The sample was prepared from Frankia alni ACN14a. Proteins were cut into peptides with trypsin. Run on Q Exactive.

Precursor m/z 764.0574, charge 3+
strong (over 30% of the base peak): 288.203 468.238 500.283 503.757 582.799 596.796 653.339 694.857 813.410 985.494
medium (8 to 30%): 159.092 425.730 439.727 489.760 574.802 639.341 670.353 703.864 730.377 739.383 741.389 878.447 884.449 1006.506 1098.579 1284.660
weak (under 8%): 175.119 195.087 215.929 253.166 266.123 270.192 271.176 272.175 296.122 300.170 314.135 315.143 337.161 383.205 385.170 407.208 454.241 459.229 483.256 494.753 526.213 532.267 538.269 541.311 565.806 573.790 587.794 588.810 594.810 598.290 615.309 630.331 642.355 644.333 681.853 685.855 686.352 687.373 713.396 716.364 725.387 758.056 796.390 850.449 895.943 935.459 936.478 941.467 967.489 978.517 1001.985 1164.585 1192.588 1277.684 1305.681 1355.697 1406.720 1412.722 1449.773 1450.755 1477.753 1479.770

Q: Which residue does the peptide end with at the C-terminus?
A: Residue: arginine (R).

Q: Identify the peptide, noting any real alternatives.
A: LREAAEAHGAWLTAPTDPDLR (confident)

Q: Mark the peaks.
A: 503.757 b10²⁺, 500.283 y4, 288.203 y2, 468.238 b9²⁺, 813.410 y7, 985.494 y9, 596.796 b11²⁺, 694.857 b13-H2O²⁺, 653.339 b12²⁺, 741.389 b7, 884.449 y8, 1098.579 y10, 439.727 b8²⁺, 670.353 b6, 878.447 b8, 1284.660 y11, 1006.506 b10, 730.377 b14-H2O²⁺, 703.864 b13²⁺, 739.383 b14²⁺, 159.092 imm(W), 175.119 y1, 1412.722 y13, 314.135 int PTD, 407.208 y7²⁺, 526.213 int PTDPD, 716.364 y6, 1477.753 b14, 1192.588 b11, 713.396 a7, 895.943 b17²⁺, 978.517 a10, 587.794 b11-H2O²⁺, 1355.697 y12, 266.123 int AHG, 483.256 y4-NH3, 644.333 b12-H2O²⁺, 315.143 int GAW, 253.166 b2-NH3, 850.449 a8, 758.056 prec-H2O³⁺, 1305.681 b12, 272.175 int WL-CO, 494.753 b10-H2O²⁺, 796.390 y7-NH3, 615.309 y5, 642.355 a6, 270.192 b2, 337.161 int AHGA, 271.176 y2-NH3, 1277.684 a12, 1164.585 a11, 300.170 int WL, 195.087 int HG, 1001.985 b19²⁺, 1406.720 b13, 967.489 y9-H2O, 541.311 b5, 385.170 int APTD, 296.122 int PTD-H2O, 459.229 b9-H2O²⁺

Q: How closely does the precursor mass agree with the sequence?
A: Compared with the calculated m/z (764.0573), the error amounts to +0.1 ppm.

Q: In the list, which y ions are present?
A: y1, y2, y4, y5, y6, y7, y8, y9, y10, y11, y12 and y13.

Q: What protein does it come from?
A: Nitroreductase domain-containing protein (FRAAL1586, Q0RQD4), residues 129 to 149.

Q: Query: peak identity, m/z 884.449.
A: Ion: y8. m/z: 884.449. Corresponds to the last 8 residues (APTDPDLR), charge 1+.